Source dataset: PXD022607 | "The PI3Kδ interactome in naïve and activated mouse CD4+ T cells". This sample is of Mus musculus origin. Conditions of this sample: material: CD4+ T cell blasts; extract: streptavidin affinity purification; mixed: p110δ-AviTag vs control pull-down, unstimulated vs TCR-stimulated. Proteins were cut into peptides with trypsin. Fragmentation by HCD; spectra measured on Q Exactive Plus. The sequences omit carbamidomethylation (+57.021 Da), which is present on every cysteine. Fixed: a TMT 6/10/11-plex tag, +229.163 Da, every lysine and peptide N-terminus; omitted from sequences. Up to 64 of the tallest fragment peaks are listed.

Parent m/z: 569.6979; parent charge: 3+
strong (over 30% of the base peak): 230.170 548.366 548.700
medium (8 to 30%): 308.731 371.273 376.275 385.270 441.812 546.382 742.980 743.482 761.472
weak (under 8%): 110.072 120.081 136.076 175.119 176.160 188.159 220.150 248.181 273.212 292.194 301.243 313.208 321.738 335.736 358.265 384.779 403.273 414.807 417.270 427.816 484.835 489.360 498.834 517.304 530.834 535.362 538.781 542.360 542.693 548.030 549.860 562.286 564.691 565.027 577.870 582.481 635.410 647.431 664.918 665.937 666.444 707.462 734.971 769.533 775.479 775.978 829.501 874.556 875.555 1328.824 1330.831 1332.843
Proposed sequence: M(ox)KVINTGIK (0.90)
Theoretical neutral mass: 1706.0733 Da
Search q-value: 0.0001
Protein match: RNA cytosine C(5)-methyltransferase NSUN2 (Nsun2, Q1HFZ0)
Organism: Mus musculus
Measured neutral mass: 1706.072 Da
Peak labels:
230.170,intact tag
358.265,y1-H2O
376.275,y1
417.270,b3 2+
489.360,y2
530.834,b5 2+
546.382,y3
548.366,prec-CH4SO 3+
548.700,prec-CH4SO 3+ isotope
647.431,y4
761.472,y5
769.533,b3-CH4SO
874.556,y6
875.555,y6 isotope